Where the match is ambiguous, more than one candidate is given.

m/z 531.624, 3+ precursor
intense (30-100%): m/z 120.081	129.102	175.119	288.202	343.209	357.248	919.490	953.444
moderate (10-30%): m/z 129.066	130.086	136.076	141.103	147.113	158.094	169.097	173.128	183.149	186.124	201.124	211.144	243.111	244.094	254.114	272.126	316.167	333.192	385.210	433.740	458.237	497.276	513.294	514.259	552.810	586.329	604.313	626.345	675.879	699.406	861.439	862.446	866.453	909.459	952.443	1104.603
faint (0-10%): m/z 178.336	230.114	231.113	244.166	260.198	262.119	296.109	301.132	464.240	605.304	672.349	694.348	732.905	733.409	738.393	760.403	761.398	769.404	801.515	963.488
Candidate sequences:
- GANVFK(cam)GYLKDPAR: medium
Measured neutral mass: 1591.850 Da
Fragment assignments: imm(F) at 120.081, b2 at 129.066, imm(Y) at 136.076, y1-NH3 at 158.094, y1 at 175.119, b3 at 243.111, y3 at 343.209, y4 at 458.237, y9(2+) at 552.810, y5 at 586.329, y10(2+) at 626.345, y11(2+) at 675.879, y6 at 699.406, y12(2+) at 732.905, y12(2+) M+1 at 733.409, y8 at 919.490, y9 at 1104.603

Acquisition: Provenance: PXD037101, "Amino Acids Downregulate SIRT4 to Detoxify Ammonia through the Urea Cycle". Material from Mus musculus was analysed. Recorded for this sample: material: liver; extract: carbamyl-lysine peptide immunoenrichment. The peptides come from proteins digested with trypsin. Instrument: Orbitrap Fusion Lumos (fragmentation by HCD).